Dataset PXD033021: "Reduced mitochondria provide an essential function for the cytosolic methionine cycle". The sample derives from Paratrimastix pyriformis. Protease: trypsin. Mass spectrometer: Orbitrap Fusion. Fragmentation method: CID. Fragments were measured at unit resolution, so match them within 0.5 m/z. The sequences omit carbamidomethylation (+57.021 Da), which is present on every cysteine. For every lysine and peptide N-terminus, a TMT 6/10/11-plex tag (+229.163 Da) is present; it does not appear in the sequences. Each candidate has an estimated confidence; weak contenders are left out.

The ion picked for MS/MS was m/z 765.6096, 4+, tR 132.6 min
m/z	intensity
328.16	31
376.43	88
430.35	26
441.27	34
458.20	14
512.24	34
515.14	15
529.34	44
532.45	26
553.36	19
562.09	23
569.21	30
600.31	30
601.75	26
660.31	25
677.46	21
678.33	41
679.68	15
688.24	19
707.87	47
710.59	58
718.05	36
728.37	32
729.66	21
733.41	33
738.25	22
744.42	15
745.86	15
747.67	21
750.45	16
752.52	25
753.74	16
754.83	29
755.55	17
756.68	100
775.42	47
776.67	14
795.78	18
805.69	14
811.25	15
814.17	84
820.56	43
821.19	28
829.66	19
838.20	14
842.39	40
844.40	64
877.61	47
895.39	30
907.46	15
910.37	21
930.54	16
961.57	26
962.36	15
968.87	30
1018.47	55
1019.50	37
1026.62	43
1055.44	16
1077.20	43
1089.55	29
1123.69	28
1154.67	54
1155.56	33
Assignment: EVGYTQTDFYPDPSFDTTQAVVVGR plus a calcium ion in place of two protons (+37.947 Da), site not determined, probable
Protein: Narbonolide/10-deoxymethynolide synthase PikA1 (PAPYR_8948, A0ABQ8U9J5); Residues: 10941-10965; Organism: Paratrimastix pyriformis
Peak labels:
  814.17 y15++
  529.34 y5
  1077.20 y19++
  1026.62 y18++
  678.33 b4
  842.39 b12++
  728.37 y7
  600.31 y6
  895.39 y16++
  968.87 y17++
  1123.69 b8
  430.35 y4 or a2
  660.31 b4-H2O
  829.66 y8
  930.54 y9
  907.46 b6
  515.14 b3
  458.20 b2